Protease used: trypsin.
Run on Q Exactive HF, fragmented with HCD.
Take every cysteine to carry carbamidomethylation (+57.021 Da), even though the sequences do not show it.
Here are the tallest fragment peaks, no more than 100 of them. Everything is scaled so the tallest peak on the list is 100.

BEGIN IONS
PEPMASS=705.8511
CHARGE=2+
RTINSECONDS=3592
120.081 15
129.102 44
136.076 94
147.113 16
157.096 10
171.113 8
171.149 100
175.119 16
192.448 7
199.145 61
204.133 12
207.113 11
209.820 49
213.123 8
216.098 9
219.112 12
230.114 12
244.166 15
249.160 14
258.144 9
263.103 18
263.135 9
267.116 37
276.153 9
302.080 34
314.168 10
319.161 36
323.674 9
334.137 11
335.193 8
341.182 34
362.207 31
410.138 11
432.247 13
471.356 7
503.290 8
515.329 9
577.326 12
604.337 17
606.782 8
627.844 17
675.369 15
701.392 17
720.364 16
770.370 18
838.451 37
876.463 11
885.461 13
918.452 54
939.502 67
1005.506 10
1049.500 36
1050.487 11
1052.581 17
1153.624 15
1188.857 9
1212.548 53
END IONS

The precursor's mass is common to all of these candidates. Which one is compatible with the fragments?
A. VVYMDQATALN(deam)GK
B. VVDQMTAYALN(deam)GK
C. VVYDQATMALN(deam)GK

A, peptide VVYMDQATALN(deam)GK.

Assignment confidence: 0.98
Peak assignments: 147.11 -> y(1), 204.13 -> y(2), 319.16 -> y(3), 432.25 -> y(4), 503.29 -> y(5), 604.34 -> y(6), 675.37 -> y(7), 918.45 -> y(9), 1049.50 -> y(10), 1212.55 -> y(11), 606.78 -> y(11) 2+, 199.15 -> b(2), 362.21 -> b(3), 129.10 -> y(1)-H2O, 171.15 -> a(2), 410.14 -> int YMD, 136.08 -> imm. Y